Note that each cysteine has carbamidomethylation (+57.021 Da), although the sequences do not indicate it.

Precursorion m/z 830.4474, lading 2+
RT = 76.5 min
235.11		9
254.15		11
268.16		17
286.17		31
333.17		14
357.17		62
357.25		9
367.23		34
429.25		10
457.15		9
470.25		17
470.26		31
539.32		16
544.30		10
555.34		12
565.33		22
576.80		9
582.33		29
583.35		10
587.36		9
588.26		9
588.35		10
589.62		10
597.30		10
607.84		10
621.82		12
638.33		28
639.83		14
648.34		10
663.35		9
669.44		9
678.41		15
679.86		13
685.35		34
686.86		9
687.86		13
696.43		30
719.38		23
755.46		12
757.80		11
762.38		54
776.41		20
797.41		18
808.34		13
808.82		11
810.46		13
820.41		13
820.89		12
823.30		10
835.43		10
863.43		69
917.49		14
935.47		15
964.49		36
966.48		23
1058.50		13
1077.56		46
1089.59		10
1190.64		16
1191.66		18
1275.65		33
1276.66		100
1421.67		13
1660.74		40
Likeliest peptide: ELNLILTTGGTGFAPR (prob. 0.90)
Modified residues: none
Precursor error: -11.4 ppm
Share of listed intensity explained: 32%
Protein: Gephyrin (GPHN, A0A3Q1N4F3)
Order taken from the database: E1-N3, T11-R16
Ions assigned: b3 357.17 | b4 470.26 | a5 555.34 | b5-H2O 565.33 | b5 583.35 | y6 648.34 | b6-H2O 678.41 | b6 696.43 | y8 762.38 | y9 863.43 | y10 964.49 | y11 1077.56 | y12 1190.64

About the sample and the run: Taxon: Bos taurus. For digestion, trypsin was used. Acquisition instrument: timsTOF Pro.